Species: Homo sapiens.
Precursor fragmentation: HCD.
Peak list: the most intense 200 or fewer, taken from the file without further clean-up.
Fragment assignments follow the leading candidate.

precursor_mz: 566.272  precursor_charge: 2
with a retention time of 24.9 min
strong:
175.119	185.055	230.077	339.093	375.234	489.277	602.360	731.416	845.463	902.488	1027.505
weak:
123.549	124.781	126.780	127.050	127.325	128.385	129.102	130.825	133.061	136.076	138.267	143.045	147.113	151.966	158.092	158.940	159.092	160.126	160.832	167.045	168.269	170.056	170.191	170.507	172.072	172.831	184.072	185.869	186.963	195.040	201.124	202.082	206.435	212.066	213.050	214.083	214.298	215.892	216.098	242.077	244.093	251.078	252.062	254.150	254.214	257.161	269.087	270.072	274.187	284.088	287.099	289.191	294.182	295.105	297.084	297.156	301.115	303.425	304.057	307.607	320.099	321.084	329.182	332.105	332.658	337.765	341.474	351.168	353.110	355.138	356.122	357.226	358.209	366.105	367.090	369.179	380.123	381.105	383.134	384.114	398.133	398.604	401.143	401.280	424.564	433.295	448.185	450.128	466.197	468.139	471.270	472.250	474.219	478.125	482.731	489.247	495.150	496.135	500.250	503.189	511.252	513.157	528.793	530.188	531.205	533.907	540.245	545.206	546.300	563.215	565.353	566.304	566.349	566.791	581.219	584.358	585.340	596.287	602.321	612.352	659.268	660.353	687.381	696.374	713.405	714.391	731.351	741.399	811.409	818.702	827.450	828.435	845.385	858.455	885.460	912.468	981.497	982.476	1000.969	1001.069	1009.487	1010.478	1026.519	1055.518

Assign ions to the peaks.
175.12 = y1 +R | 274.19 = y2 +V | 375.23 = y3 +T | 489.28 = y4 +N | 602.36 = y5 +L | 230.08 = b2 +DN | 287.10 = b3 +G | 401.14 = b4 +N | 530.19 = b5 +E | 158.09 = y1-NH3 | 257.16 = y2-NH3 | 357.23 = y3-H2O | 358.21 = y3-NH3 | 471.27 = y4-H2O | 472.25 = y4-NH3 | 585.34 = y5-NH3 | 500.25 = y9-NH3(2+) | 212.07 = b2-H2O | 213.05 = b2-NH3 | 269.09 = b3-H2O | 270.07 = b3-NH3 | 383.13 = b4-H2O | 384.11 = b4-NH3 | 513.16 = b5-NH3 | 202.08 = a2 | 172.07 = internal-NG | 201.12 = internal-TV | 216.10 = internal-NT | 244.09 = internal-NE | 301.12 = internal-GNE | 329.18 = internal-LNT

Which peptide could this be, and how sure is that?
{"DNGNELNTVR": "99%"}

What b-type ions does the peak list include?
b2, b3, b4 and b5.

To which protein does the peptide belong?
Fatty acid-binding protein, intestinal (FABP2, P12104), residues 98 to 107.